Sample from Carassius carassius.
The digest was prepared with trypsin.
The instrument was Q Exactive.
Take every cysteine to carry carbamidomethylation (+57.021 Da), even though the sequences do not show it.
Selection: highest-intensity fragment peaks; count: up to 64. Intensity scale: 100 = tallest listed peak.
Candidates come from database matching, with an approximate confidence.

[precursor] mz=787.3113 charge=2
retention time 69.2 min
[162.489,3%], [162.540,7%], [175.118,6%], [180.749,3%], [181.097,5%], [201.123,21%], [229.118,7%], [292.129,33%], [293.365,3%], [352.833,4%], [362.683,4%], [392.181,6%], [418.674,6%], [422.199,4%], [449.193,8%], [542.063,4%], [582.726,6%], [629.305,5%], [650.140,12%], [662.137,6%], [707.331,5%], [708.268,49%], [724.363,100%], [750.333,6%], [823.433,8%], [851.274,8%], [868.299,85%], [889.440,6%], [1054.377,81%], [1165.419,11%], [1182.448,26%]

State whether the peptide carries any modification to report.
No reportable modification.

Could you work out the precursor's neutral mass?
1572.608 Da, found by subtracting 1.00728 from the m/z and multiplying the difference by 2.

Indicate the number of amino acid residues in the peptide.
The peptide has 12 residues.

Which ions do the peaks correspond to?
y1 +R (175.118) | y3 +CN (449.193) | y6 +GSD (708.268) | y7 +C (868.299) | y8 +W (1054.377) | y9 +Q (1182.448) | b2 +DI (229.118) | b3 +Y (392.181) | y7-NH3 (851.274) | y9-NH3 (1165.419) | y9-H2O²⁺ (582.726) | a2 (201.123) | YQ internal (292.129)

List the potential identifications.
DIYQWCGSDCNR
Confidence in the match: 99%

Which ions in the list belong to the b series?
b2 and b3.

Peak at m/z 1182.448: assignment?
m/z 1182.448 is y9: the last 9 residues (QWCGSDCNR), charge 1+.

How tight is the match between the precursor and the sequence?
Computed m/z 787.3116, giving -0.3 ppm error.

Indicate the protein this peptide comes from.
Macrophage-capping protein (scinlb, A0A6P6JQ07, Carassius auratus), residues 167 to 178; it is shared, with other genes numbering 1.